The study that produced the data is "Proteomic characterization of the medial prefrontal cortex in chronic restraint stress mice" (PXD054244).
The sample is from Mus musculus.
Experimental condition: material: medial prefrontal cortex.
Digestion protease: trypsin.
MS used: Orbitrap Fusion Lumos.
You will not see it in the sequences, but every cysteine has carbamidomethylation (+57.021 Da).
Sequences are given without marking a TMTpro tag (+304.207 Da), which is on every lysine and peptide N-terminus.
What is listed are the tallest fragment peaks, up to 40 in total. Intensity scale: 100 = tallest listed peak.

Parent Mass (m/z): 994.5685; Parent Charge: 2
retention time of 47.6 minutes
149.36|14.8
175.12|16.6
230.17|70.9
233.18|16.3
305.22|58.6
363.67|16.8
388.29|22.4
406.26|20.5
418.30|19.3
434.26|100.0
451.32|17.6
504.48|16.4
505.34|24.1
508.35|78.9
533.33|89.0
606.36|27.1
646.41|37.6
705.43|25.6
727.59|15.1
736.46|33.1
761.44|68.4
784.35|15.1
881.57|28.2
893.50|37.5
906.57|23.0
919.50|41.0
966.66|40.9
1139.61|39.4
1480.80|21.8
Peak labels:
| m/z | ion |
|---|---|
| 451.32 | y1 +K |
| 508.35 | y2 +G |
| 736.46 | y4 +LD |
| 906.57 | y6 +GI |
| 434.26 | b1 +E |
| 533.33 | b2 +V |
| 646.41 | b3 +I |
| 761.44 | b4 +D |
| 919.50 | b6 +TG |
| 1139.61 | b8 +YG |
| 1480.80 | b11 +ILD |
| 606.36 | y3-17 |
| 406.26 | a1 |
| 505.34 | a2 |
| 305.22 | whole tag |
Proposed peptides:
  EVIDTGYGILDGK [confident]
Calculated monoisotopic mass: 1987.1123 Da; Precursor error: +5.1 ppm; Protein: Protein canopy homolog 3 (Cnpy3, Q9DAU1); Location: 71-83; Protein's organism: Mus musculus; Precursor neutral mass: 1987.122 Da; Order taken from the database: T5-G6, L10-D11